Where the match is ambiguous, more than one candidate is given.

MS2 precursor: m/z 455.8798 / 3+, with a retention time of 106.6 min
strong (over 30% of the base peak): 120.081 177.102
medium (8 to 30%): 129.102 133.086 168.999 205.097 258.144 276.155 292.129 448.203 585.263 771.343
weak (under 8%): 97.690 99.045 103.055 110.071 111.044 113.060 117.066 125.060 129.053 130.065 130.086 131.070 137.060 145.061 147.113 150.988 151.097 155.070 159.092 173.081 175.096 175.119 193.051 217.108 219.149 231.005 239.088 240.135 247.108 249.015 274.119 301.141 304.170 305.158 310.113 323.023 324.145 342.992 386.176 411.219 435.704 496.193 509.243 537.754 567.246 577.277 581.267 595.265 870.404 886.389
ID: GFSGFVWHGDEK
Confidence: almost certain, 99%
Other candidates: n/a
Modifications: none; Chemical formula: C64H84N16O18; Share of listed intensity explained: 75%; Bonds covered: 9 of 11
Peaks accounted for:
y1	147.113
y2	276.155
y4	448.203
y5	585.263
y6	771.343
y6²⁺	386.176
y7	870.404
y8²⁺	509.243
y9²⁺	537.754
y10²⁺	581.267
b2	205.097
b3	292.129
y1-H2O	129.102
y1-NH3	130.086
y2-H2O	258.144
b3-H2O	274.119
b6-H2O	577.277
a2	177.102
internal SG-CO	117.066
internal SG	145.061
internal HGD	310.113
internal WH	324.145
internal WHGD	496.193
H immonium	110.071
F immonium	120.081
W immonium	159.092

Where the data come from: The origin of the sample is Arabidopsis thaliana. Experimental condition: material: seedling nuclei; time: 10 days old; treatment: GFP immunoprecipitation; extract: anti-GFP pull-down of cross-linked nuclear extract. Peptides were produced with trypsin as the protease. Spectra were acquired by HCD fragmentation; the instrument was Q Exactive.